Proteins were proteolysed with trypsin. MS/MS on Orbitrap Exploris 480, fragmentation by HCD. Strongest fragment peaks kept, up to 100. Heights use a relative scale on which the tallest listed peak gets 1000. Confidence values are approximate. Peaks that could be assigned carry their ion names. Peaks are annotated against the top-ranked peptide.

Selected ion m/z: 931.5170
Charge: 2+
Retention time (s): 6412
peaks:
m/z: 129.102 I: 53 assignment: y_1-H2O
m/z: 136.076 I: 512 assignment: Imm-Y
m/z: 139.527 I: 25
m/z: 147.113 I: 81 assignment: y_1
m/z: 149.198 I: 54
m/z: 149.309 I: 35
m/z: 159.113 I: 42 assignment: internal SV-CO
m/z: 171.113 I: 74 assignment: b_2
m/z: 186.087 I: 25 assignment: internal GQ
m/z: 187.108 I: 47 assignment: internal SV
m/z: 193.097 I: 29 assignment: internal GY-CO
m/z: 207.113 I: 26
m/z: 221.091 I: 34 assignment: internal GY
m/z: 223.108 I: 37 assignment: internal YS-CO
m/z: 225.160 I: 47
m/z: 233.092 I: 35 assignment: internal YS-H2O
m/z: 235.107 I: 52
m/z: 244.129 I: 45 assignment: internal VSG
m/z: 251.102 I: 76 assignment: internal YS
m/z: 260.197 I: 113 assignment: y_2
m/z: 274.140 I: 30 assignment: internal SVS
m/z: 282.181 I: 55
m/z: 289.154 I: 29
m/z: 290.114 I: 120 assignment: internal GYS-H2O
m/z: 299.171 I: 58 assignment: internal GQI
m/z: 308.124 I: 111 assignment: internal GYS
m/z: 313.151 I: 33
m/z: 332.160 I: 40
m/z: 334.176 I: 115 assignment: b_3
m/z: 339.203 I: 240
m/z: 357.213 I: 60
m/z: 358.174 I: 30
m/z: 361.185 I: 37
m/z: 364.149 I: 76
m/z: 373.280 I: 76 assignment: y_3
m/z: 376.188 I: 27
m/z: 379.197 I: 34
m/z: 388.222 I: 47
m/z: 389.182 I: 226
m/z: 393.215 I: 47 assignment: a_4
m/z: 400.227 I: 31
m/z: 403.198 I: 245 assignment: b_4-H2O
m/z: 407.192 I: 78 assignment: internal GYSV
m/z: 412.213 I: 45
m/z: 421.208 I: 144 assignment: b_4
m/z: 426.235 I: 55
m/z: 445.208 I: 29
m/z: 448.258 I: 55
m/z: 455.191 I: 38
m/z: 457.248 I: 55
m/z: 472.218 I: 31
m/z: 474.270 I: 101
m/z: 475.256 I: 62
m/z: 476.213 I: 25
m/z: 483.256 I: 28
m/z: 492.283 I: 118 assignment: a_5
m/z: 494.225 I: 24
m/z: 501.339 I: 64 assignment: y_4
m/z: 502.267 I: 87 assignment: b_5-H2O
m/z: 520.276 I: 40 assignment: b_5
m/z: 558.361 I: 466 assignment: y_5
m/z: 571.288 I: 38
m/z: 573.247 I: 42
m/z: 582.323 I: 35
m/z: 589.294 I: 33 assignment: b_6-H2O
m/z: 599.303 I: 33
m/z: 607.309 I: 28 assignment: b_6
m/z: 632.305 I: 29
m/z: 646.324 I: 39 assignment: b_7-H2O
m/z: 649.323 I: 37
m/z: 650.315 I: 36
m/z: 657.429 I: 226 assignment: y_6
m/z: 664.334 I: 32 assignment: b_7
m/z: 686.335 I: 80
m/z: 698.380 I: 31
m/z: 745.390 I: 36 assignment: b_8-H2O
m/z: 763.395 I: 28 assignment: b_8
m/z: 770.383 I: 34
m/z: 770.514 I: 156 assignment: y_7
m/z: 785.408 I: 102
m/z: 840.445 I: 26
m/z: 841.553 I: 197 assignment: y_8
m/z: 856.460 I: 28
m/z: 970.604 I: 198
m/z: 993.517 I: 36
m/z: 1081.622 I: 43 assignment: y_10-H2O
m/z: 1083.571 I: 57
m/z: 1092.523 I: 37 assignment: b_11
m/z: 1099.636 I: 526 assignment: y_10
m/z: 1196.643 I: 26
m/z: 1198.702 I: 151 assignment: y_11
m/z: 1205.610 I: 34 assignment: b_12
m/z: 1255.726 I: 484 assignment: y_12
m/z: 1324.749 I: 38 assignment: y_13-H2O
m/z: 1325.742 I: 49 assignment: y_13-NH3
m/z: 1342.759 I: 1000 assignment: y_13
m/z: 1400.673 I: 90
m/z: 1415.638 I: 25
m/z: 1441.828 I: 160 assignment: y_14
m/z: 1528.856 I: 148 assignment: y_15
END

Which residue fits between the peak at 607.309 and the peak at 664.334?
The residue mass of glycine (G) is 57.021, which matches the gap of 57.025.

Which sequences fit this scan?
1) IGYSVSGVEEALVGQILK (prob. 99%)

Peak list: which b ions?
b2, b3, b4, b5, b6, b7, b8, b11 and b12.

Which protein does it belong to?
NlpA lipoprotein (Pden_0036, A1AY09), residues 127 to 144.

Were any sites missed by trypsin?
No missed sites.

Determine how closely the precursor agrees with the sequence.
m/z calculated: 931.5171. Resulting error: -0.1 ppm.